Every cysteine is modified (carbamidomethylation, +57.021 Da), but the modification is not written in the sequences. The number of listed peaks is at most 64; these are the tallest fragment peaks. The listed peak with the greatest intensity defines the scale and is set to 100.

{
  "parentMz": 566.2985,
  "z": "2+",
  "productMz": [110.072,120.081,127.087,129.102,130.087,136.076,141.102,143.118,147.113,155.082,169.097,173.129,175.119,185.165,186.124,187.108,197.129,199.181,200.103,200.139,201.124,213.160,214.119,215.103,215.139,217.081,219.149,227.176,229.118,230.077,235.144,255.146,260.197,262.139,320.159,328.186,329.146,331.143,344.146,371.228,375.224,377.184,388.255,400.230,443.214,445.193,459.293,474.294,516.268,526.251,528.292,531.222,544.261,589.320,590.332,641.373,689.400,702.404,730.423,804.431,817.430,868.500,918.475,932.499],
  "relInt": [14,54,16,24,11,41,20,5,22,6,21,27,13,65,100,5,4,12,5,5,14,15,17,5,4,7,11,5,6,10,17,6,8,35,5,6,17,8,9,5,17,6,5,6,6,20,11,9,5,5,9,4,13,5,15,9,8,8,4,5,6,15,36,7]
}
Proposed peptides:
* NVTDLDVIDK, 99%
Monoisotopic mass: 1130.5819 Da
Backbone bonds with an ion: 8 of 9
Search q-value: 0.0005
Measured neutral mass: 1130.582 Da
Order not shown by the fragments: N1-V2
Matched peaks: y1 at 147.113, y2 at 262.139, y3 at 375.224, y4 at 474.294, y5 at 589.320, y6 at 702.404, y7 at 817.430, y8 at 918.475, b2 at 214.119, y1-H2O at 129.102, y1-NH3 at 130.087, b5-NH3 at 526.251, a2 at 186.124, internal LDV at 328.186, internal DLD at 344.146, internal DLDV at 443.214, internal TDLD at 445.193

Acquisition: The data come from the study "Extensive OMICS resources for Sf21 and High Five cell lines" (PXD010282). The study covers Spodoptera frugiperda and Trichoplusia ni. Protein cleavage by trypsin. Fragments with a clear isotope pattern were recalculated as singly charged ions.